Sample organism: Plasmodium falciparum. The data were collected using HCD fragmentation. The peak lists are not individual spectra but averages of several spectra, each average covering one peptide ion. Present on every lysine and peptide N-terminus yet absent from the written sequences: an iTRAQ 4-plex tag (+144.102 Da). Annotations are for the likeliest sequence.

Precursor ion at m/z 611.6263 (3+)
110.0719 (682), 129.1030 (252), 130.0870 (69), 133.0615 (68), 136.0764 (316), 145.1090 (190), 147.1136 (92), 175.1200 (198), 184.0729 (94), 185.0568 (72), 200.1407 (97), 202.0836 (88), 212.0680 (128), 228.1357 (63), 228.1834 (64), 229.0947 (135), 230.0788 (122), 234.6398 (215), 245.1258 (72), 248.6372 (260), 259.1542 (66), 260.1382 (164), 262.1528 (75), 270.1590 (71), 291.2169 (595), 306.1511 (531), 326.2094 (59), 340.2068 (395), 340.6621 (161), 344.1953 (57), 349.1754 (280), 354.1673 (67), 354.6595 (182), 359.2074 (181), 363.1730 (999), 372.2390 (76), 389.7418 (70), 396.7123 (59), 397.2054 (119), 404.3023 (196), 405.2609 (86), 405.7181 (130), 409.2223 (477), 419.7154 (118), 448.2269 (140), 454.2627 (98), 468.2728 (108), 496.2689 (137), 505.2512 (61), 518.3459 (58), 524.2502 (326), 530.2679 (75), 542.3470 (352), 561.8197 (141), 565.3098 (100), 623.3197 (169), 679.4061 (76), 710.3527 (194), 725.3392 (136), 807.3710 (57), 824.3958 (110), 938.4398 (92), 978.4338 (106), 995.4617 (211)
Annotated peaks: b5++ 363.1730; imm(H) 110.0719; b4++ 306.1511; y3 409.2223; y4 524.2502; b3++ 248.6372; y9 995.4617; y1 175.1200; y6 710.3527; intact tag 145.1090; b5-NH3++ 354.6595; b2 359.2074; y5 623.3197; b1 260.1382; b7++ 448.2269; b3 496.2689; b5 725.3392; int. NN 229.0947; int. DN 230.0788; b6++ 419.7154; y7 824.3958; a3 468.2728; y9-NH3 978.4338; int. NL-CO 200.1407; int. NS-H2O 184.0729; y8 938.4398; int. NS 202.0836; y2 262.1528; y2-NH3 245.1258; b5-H2O++ 354.1673; int. NL 228.1357; b8++ 505.2512; y7-NH3 807.3710
Hits:
1. DVHDNLGNNSVDFSR	0.99
PTMs: only the fixed ones; Molecular formula: C73[13C]3H117N24[15N]O28; Monoisotopic mass: 1831.8571 Da; Residues the ladder does not order: none